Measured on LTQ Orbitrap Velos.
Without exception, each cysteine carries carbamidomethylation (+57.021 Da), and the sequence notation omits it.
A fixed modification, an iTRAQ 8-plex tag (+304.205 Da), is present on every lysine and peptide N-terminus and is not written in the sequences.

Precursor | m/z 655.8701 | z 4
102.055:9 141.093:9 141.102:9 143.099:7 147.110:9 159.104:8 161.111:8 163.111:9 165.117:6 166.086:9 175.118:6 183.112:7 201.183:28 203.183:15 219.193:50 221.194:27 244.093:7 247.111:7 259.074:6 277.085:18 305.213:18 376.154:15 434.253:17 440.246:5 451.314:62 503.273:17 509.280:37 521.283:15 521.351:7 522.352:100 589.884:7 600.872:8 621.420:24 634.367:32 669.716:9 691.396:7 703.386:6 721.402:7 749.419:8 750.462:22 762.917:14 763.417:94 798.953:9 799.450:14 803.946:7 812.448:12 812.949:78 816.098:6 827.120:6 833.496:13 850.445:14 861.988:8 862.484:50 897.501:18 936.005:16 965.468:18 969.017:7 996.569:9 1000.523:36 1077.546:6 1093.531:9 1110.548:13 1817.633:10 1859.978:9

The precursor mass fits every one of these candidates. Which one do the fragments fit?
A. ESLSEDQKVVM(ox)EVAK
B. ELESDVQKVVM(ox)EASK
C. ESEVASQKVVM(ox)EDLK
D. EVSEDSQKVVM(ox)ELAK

ESLSEDQKVVM(ox)EVAK (A). Matched b and y ions: 18 for A, 3 for B, 5 for C and 4 for D.

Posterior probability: 99%
Annotated peaks: 451.31 [y1], 522.35 [y2], 621.42 [y3], 750.46 [y4], 897.50 [y5], 996.57 [y6], 434.25 [b1], 521.28 [b2], 634.37 [b3], 721.40 [b4], 850.45 [b5], 965.47 [b6], 1093.53 [b7], 763.42 [b8++], 812.95 [b9++], 862.48 [b10++], 936.01 [b11++], 1000.52 [b12++], 833.50 [y5-CH4SO], 440.25 [y5-H2O++], 503.27 [b2-H2O], 703.39 [b4-H2O], 803.95 [b9-H2O++], 244.09 [internal DQ], 247.11 [internal VM(ox)], 259.07 [internal M(ox)E-H2O], 277.09 [internal M(ox)E], 376.15 [internal VM(ox)E], 102.06 [E immonium], 305.21 [intact tag]